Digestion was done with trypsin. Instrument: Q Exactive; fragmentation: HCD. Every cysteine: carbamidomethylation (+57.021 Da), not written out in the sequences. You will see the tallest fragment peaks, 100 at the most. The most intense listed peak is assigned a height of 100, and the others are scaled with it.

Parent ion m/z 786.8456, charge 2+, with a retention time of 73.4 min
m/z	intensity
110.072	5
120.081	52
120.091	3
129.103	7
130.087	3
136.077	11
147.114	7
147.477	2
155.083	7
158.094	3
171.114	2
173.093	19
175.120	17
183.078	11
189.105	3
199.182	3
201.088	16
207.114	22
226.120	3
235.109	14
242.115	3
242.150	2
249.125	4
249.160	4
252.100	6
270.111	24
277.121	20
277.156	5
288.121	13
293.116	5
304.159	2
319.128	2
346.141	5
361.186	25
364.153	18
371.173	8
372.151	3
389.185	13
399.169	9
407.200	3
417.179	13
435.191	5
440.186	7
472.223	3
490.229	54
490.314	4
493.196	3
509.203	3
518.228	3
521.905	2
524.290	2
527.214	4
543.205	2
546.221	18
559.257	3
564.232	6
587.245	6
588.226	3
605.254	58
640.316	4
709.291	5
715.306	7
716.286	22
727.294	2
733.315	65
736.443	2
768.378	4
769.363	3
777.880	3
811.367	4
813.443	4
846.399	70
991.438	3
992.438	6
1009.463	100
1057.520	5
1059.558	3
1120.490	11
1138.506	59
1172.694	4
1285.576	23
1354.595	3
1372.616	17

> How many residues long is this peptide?
13 amino acid residues.

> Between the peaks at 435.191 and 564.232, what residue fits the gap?
With a residue mass of 129.043, glutamate (E) matches the gap of 129.041.

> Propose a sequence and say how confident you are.
EASFEYLQN[Deamidated]EGER
Match confidence: near certain

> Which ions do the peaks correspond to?
175.12  y1+ +R
304.16  y2+ +E
361.19  y3+ +G
490.23  y4+ +E
605.25  y5+ +N[Deamidated]
733.32  y6+ +Q
846.40  y7+ +L
1009.46  y8+ +Y
1138.51  y9+ +E
1285.58  y10+ +F
1372.62  y11+ +S
201.09  b2+ +EA
288.12  b3+ +S
435.19  b4+ +F
564.23  b5+ +E
727.29  b6+ +Y
158.09  y1-NH3+
472.22  y4-H2O+
587.25  y5-H2O+
588.23  y5-NH3+
715.31  y6-H2O+
716.29  y6-NH3+
992.44  y8-NH3+
1120.49  y9-H2O+
1354.60  y11-H2O+
183.08  b2-H2O+
270.11  b3-H2O+
417.18  b4-H2O+
546.22  b5-H2O+
709.29  b6-H2O+
173.09  a2+
207.11  int SF-CO
235.11  int SF
242.15  int LQ
249.13  int FE-CO
249.16  int YL-CO
277.12  int FE
277.16  int YL
293.12  int EY
346.14  int SFE-H2O
364.15  int SFE
440.19  int FEY
527.21  int SFEY
120.08  immonium F
136.08  immonium Y

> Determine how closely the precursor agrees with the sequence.
The theoretical value, m/z 786.8443, yields a relative error of +1.7 ppm.

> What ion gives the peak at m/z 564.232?
The signal at m/z 564.232 corresponds to b5+, namely the first 5 residues (EASFE), charge 1+.

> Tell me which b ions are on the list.
b2, b3, b4, b5 and b6.

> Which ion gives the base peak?
What appears at m/z 1009.463 is y8+, namely the last 8 residues (YLQNEGER), charge 1+.